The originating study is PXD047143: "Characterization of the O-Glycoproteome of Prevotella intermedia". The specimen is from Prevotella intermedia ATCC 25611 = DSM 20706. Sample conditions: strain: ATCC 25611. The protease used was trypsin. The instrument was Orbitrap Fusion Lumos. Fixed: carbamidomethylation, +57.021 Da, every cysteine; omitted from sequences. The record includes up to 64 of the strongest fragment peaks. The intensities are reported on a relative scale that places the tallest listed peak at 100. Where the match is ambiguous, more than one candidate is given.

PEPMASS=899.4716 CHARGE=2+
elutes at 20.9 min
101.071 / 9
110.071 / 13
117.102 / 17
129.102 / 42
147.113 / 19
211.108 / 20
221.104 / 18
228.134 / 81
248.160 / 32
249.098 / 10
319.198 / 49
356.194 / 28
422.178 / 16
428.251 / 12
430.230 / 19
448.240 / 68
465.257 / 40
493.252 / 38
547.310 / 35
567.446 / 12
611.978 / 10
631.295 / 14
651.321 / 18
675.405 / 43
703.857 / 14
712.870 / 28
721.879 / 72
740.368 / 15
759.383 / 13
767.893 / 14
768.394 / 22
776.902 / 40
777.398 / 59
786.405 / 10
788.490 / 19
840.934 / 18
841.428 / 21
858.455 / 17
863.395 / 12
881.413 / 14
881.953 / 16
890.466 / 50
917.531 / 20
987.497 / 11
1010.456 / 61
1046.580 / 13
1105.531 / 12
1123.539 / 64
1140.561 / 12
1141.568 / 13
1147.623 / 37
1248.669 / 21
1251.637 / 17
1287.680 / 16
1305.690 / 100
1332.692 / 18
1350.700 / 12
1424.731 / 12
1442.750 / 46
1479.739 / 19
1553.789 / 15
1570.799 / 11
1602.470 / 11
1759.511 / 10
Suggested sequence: VQQHGTTEEIKVEATK 99%
Modifications: none
Theoretical neutral mass: 1796.9268 Da
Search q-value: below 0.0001
Observed mass: 1796.929 Da
Order not fixed by the main ion series: V1-Q2
Interpreted peaks: 147.113 -> y(1)+ +K; 248.160 -> y(2)+ +T; 319.198 -> y(3)+ +A; 448.240 -> y(4)+ +E; 547.310 -> y(5)+ +V; 675.405 -> y(6)+ +K; 788.490 -> y(7)+ +I; 917.531 -> y(8)+ +E; 1046.580 -> y(9)+ +E; 1147.623 -> y(10)+ +T; 1248.669 -> y(11)+ +T; 1305.690 -> y(12)+ +G; 1442.750 -> y(13)+ +H; 721.879 -> y(13)++; 1570.799 -> y(14)+ +Q; 228.134 -> b(2)+ +VQ; 356.194 -> b(3)+ +Q; 493.252 -> b(4)+ +H; 651.321 -> b(6)+ +GT; 881.413 -> b(8)+ +TE; 1010.456 -> b(9)+ +E; 1123.539 -> b(10)+ +I; 1251.637 -> b(11)+ +K; 1350.700 -> b(12)+ +V; 1479.739 -> b(13)+ +E; 129.102 -> y(1)-H2O+; 430.230 -> y(4)-H2O+; 1287.680 -> y(12)-H2O+; 1424.731 -> y(13)-H2O+; 712.870 -> y(13)-H2O++; 1553.789 -> y(14)-NH3+; 776.902 -> y(14)-H2O++; 777.398 -> y(14)-NH3++; 840.934 -> y(15)-H2O++; 841.428 -> y(15)-NH3++; 211.108 -> b(2)-NH3+; 863.395 -> b(8)-H2O+; 1105.531 -> b(10)-H2O+; 1332.692 -> b(12)-H2O+; 465.257 -> a(4)+; 890.466 -> p-H2O++; 428.251 -> int(KVEA); 101.071 -> Imm-Q; 110.071 -> Imm-H